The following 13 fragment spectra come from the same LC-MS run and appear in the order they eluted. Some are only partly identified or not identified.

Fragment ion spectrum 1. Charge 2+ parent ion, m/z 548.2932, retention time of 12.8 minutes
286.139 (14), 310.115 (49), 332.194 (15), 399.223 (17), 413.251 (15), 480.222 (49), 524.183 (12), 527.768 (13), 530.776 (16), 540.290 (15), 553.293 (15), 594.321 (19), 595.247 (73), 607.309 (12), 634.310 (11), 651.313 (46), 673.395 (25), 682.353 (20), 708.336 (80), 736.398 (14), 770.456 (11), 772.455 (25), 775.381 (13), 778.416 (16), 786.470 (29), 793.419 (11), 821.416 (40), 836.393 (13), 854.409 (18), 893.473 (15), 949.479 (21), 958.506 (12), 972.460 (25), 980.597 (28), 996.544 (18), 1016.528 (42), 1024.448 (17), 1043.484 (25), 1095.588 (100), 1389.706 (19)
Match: DH[Carbamidomethyl]AVDLIQK
Reliability: 55%
Other contenders: D[Carbamidomethyl]HAVDLIQK (prob. 15%); anything else (prob. 30%)
These differ only in where the modification sits.
Measured neutral mass: 1094.572 Da
Labelled peaks, assuming the first: {"286.139": "int AVD", "310.115": "b2", "399.223": "int AVDL", "480.222": "b4", "595.247": "b5", "708.336": "b6", "786.470": "y7", "793.419": "a7", "821.416": "b7", "949.479": "b8", "1095.588": "parent"}

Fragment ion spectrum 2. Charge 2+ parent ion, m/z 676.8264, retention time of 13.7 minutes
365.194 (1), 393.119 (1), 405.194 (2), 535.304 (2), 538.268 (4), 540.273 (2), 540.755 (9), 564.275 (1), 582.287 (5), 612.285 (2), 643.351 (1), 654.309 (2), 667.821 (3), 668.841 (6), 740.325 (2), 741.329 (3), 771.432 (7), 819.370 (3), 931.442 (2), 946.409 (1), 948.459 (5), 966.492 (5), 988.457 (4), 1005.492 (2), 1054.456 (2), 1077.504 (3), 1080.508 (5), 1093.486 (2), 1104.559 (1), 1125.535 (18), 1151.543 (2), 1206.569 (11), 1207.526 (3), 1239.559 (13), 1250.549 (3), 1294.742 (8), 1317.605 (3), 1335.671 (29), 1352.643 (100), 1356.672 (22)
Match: INHGILYDEEK plus a sodium ion in place of a proton (+21.982 Da), site not determined
Reliability: 90%
Measured neutral mass: 1351.638 Da
Labelled peaks: {"365.194": "b3", "405.194": "y3", "535.304": "b5", "667.821": "parent-H2O++", "931.442": "y7", "948.459": "b8", "988.457": "y8", "1077.504": "b9", "1125.535": "y9", "1239.559": "y10", "1352.643": "parent"}

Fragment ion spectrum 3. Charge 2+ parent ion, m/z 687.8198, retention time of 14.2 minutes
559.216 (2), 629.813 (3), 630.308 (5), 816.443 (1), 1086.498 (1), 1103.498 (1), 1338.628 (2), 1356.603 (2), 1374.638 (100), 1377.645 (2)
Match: DRDGN[Deamidated]TLTYYR
Reliability: 40%
Other contenders: anything else (prob. 60%)
Measured neutral mass: 1373.625 Da
Labelled peaks: {"559.216": "b5", "630.308": "y10++", "1103.498": "y9"}

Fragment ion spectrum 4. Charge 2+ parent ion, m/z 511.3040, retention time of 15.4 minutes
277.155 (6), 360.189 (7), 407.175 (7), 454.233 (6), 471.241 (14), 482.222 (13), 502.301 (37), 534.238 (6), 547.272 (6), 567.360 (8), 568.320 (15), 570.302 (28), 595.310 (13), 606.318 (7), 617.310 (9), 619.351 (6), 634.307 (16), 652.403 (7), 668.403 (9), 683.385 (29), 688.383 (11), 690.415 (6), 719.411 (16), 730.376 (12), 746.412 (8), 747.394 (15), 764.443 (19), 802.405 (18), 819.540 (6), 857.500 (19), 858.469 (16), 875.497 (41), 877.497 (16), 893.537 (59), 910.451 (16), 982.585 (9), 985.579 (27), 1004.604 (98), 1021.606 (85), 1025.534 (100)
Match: QGALELIKK with a sodium ion in place of a proton (+21.982 Da); the site is not settled
Reliability: 90%
Measured neutral mass: 1020.593 Da
Labelled peaks: {"502.301": "parent-H2O++", "606.318": "a6", "634.307": "b6", "652.403": "y5", "730.376": "b7-NH3", "747.394": "b7", "857.500": "b8-H2O", "858.469": "b8-NH3", "875.497": "b8", "893.537": "y8"}

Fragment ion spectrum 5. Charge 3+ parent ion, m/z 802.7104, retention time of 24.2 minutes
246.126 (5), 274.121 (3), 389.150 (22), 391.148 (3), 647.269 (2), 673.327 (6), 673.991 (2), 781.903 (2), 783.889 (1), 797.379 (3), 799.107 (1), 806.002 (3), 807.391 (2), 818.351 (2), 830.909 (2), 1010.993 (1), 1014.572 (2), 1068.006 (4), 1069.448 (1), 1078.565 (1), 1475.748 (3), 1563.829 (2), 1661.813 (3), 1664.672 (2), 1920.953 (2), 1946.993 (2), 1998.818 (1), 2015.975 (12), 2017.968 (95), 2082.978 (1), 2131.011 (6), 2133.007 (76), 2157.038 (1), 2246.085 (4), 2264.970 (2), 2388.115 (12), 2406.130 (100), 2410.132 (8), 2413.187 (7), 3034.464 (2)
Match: C[Carbamidomethyl]LDPC[Carbamidomethyl]VVSEENMNKN[Deamidated]NIQLK
Reliability: 10%
Other contenders: C[Carbamidomethyl]LDPC[Carbamidomethyl]VVSEENMNKNN[Deamidated]IQLK (prob. 10%); C[Carbamidomethyl]LDPC[Carbamidomethyl]VVSEENMN[Deamidated]KNNIQLK (prob. 10%); C[Carbamidomethyl]LDPC[Carbamidomethyl]VVSEEN[Deamidated]MNKNNIQLK (prob. 10%); anything else (prob. 60%)
These differ only in where the modification sits.
Measured neutral mass: 2405.109 Da
Labelled peaks, assuming the first: {"246.126": "a2", "274.121": "b2", "389.150": "b3", "673.327": "y17+++", "1661.813": "y14", "1920.953": "y16", "2017.968": "y17", "2133.007": "y18", "2246.085": "y19", "2406.130": "parent"}

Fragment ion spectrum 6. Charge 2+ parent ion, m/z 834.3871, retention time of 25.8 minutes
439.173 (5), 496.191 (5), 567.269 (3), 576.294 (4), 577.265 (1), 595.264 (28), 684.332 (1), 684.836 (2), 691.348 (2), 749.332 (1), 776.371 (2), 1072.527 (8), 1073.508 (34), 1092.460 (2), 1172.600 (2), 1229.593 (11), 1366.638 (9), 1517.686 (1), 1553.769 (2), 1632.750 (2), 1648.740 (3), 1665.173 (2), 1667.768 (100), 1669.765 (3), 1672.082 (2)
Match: DWHGVPGQ[Deamidated]VDAAMAGR
Reliability: 40%
Other contenders: anything else (prob. 60%)
Measured neutral mass: 1666.760 Da
Labelled peaks: {"439.173": "b3", "496.191": "b4", "567.269": "a5", "576.294": "y6", "595.264": "b5", "749.332": "b7", "1073.508": "y11", "1092.460": "b10", "1229.593": "y13", "1366.638": "y14", "1667.768": "parent"}

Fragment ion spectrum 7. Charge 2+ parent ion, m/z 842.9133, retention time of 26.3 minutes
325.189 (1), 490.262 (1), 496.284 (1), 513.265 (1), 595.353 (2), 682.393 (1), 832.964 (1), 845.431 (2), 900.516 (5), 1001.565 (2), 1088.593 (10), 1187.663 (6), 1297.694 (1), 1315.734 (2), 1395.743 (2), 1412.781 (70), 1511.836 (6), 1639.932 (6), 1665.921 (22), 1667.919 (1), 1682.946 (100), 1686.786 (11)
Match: none found
Measured neutral mass: 1683.812 Da

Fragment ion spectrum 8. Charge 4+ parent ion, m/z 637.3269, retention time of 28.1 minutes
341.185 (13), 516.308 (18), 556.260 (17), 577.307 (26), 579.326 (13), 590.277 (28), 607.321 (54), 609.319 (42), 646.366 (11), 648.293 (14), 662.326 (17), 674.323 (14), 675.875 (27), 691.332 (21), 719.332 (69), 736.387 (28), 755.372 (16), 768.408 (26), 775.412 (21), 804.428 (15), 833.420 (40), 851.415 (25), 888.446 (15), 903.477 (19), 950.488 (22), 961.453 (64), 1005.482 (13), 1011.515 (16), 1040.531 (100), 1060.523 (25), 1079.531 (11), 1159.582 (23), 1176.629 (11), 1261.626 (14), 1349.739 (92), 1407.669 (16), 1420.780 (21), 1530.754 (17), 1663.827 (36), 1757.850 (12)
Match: QKPDGVFQE[Dehydrated]DAPVIHQEMIGGLR
Reliability: 25%
Other contenders: QKPD[Dehydrated]GVFQEDAPVIHQEMIGGLR (prob. 10%); anything else (prob. 65%)
These differ only in where the modification sits.
Measured neutral mass: 2545.278 Da
Labelled peaks, assuming the first: {"341.185": "int KPD", "577.307": "y10++", "590.277": "b11-H2O++", "607.321": "b6-H2O", "646.366": "y6", "755.372": "b7-NH3", "768.408": "y14++", "775.412": "y7", "903.477": "y8", "1040.531": "y9", "1349.739": "y12", "1420.780": "y13", "1757.850": "y16-NH3"}

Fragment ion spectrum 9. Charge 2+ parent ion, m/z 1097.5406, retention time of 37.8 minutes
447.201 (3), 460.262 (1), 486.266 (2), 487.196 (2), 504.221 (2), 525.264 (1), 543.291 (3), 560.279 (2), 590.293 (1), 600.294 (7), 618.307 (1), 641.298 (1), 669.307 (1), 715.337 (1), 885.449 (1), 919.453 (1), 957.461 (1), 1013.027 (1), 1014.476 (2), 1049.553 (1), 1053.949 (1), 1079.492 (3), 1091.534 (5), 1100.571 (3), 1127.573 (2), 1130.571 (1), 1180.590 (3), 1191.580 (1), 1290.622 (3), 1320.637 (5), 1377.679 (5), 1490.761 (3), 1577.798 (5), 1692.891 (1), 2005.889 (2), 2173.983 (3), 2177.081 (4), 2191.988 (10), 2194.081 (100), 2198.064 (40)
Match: GGGAGFISGLSYLE[Carbamidomethyl]LDNPAGNK
Reliability: 15%
Other contenders: GGGAGFISGLSYLELD[Carbamidomethyl]NPAGNK (prob. 10%); [Carbamidomethyl]-GGGAGFISGLSYLELDNPAGNK (prob. 5%); anything else (prob. 70%)
These differ only in where the modification sits.
Measured neutral mass: 2193.067 Da
Labelled peaks, assuming the first: {"447.201": "b6", "486.266": "y5", "560.279": "b7", "715.337": "y7", "1014.476": "y9", "1127.573": "y10", "1180.590": "b13", "1290.622": "y11", "1377.679": "y12", "1490.761": "y13", "2194.081": "parent"}

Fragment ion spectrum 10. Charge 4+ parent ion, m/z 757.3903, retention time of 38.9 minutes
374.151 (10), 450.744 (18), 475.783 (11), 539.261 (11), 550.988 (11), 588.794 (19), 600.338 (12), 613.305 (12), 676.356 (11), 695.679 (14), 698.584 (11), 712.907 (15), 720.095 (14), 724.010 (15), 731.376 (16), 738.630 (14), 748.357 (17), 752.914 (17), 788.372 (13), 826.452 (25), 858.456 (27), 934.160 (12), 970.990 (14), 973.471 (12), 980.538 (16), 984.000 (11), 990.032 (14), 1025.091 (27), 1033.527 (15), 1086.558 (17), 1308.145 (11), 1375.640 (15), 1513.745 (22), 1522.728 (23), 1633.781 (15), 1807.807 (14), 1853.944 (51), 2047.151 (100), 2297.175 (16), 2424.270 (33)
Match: KH[Carbamidomethyl]YLMWGLSSDFWGEKPNLSYIIGK
Reliability: 15%
Other contenders: K[Carbamidomethyl]HYLMWGLSSDFWGEKPNLSYIIGK (prob. 10%); KHYLM[Carbamidomethyl]WGLSSDFWGEKPNLSYIIGK (prob. 5%); anything else (prob. 70%)
These differ only in where the modification sits.
Measured neutral mass: 3025.532 Da
Labelled peaks, assuming the first: {"752.914": "y13++", "826.452": "y14++", "970.990": "y17++", "973.471": "b7", "1086.558": "b8", "1375.640": "b11", "1522.728": "b12", "1853.944": "y16", "2297.175": "y20"}

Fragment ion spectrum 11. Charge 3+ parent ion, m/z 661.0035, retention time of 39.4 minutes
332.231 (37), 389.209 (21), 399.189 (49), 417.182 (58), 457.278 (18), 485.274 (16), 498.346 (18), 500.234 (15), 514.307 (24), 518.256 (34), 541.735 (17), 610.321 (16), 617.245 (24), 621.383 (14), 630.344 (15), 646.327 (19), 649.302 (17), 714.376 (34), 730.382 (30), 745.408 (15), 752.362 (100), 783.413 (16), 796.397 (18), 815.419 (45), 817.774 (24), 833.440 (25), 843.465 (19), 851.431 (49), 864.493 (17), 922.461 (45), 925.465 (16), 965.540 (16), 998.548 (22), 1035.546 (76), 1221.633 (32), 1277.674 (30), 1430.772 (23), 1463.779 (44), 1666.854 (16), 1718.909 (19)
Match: DSITTWEILAVSMSDK[Carbamidomethyl]K
Reliability: 60%
Other contenders: DSITTWEILAVSMSDKK[Carbamidomethyl] (prob. 5%); DSITTWEILAVSM[Carbamidomethyl]SDKK (prob. 5%); anything else (prob. 30%)
These differ only in where the modification sits.
Measured neutral mass: 1979.989 Da
Labelled peaks, assuming the first: {"332.231": "y2", "399.189": "b4-H2O", "500.234": "b5-H2O", "518.256": "b5", "630.344": "y11-H2O++", "752.362": "y6", "833.440": "y14++", "851.431": "y7", "922.461": "y8", "1035.546": "y9", "1277.674": "y11", "1463.779": "y12"}

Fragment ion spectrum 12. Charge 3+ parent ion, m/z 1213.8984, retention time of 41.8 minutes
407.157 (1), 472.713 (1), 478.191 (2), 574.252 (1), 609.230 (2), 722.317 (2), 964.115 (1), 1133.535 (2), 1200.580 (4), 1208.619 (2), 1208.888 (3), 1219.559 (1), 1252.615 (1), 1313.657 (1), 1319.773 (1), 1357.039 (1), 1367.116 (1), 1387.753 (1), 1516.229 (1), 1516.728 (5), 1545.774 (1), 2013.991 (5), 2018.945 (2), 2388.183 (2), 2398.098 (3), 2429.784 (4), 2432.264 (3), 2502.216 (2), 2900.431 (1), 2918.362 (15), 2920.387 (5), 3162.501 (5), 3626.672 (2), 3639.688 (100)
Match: NEYAMIGNNMITC[Carbamidomethyl]IN[Deamidated]GIWTELPM[Oxidation]C[Carbamidomethyl]VATHQLK
Reliability: 20%
Other contenders: NEYAMIGN[Deamidated]NMITC[Carbamidomethyl]INGIWTELPM[Oxidation]C[Carbamidomethyl]VATHQLK (prob. 15%); NEYAMIGNN[Deamidated]MITC[Carbamidomethyl]INGIWTELPM[Oxidation]C[Carbamidomethyl]VATHQLK (prob. 15%); anything else (prob. 50%)
These differ only in where the modification sits.
Measured neutral mass: 3638.673 Da
Labelled peaks, assuming the first: {"407.157": "b3", "478.191": "b4", "609.230": "b5", "722.317": "b6", "1200.580": "y10", "1313.657": "y11", "1516.229": "y26++", "2502.216": "y21", "2918.362": "y25", "3162.501": "y27", "3639.688": "parent"}

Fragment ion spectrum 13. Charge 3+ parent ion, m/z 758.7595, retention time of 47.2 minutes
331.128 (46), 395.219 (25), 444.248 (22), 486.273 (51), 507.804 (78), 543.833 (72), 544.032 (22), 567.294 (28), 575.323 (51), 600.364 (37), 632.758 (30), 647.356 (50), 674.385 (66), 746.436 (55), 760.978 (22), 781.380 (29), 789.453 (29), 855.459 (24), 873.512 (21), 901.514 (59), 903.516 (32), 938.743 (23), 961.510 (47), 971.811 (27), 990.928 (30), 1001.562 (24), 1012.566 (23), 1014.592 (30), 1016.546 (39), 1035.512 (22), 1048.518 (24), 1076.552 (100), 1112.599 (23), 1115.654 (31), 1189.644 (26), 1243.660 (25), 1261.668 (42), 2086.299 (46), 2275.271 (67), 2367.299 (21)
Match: [Carbamidomethyl]-VFSLAVNLIAIDSQVLC[Carbamidomethyl]GAVK
Reliability: 35%
Other contenders: anything else (prob. 65%)
Measured neutral mass: 2273.257 Da
Labelled peaks: {"331.128": "int DSQ", "486.273": "b4-H2O", "575.323": "b5", "647.356": "y6", "674.385": "b6", "746.436": "y7", "901.514": "b8", "961.510": "y9", "1014.592": "b9", "1076.552": "y10", "1189.644": "y11"}

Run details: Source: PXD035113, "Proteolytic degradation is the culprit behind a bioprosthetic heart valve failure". Source organism: Homo sapiens. The study asks which factors drive structural valve deterioration of bioprosthetic heart valves fixed with ethylene glycol diglycidyl ether (EGDE) instead of glutaraldehyde. Proteomes of EGDE-treated bioprosthetic valves explanted because of structural valve deterioration were compared with native aortic valves excised for calcific aortic valve disease. The digest was prepared with trypsin. The instrument in this experiment was maXis.